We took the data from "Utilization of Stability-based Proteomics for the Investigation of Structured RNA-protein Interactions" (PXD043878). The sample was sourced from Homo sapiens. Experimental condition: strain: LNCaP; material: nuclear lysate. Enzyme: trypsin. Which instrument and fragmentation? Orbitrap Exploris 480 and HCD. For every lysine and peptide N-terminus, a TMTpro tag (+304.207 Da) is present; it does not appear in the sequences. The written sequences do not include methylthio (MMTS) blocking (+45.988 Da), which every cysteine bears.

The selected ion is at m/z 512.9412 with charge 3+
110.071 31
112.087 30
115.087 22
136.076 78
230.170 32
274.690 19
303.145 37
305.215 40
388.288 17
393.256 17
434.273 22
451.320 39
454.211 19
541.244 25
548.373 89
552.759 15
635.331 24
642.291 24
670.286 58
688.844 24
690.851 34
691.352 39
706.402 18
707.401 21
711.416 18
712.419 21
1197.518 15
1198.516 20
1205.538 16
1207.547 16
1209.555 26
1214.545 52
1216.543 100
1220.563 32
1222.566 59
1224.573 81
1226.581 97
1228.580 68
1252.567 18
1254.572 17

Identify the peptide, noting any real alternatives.
CSEYRPK, firm, 98%

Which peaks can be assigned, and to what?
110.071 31 none
112.087 30 imm(R-NH3)
115.087 22 none
136.076 78 imm(Y)
230.170 32 none
274.690 19 y2++
303.145 37 none
305.215 40 whole tag
388.288 17 none
393.256 17 none
434.273 22 y4++
451.320 39 y1
454.211 19 b1
541.244 25 b2
548.373 89 y2
552.759 15 none
635.331 24 none
642.291 24 a3
670.286 58 b3
688.844 24 none
690.851 34 none
691.352 39 none
706.402 18 none
707.401 21 none
711.416 18 none
712.419 21 none
1197.518 15 none
1198.516 20 none
1205.538 16 none
1207.547 16 none
1209.555 26 none
1214.545 52 none
1216.543 100 none
1220.563 32 none
1222.566 59 none
1224.573 81 none
1226.581 97 none
1228.580 68 none
1252.567 18 none
1254.572 17 none

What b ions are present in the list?
b1, b2 and b3.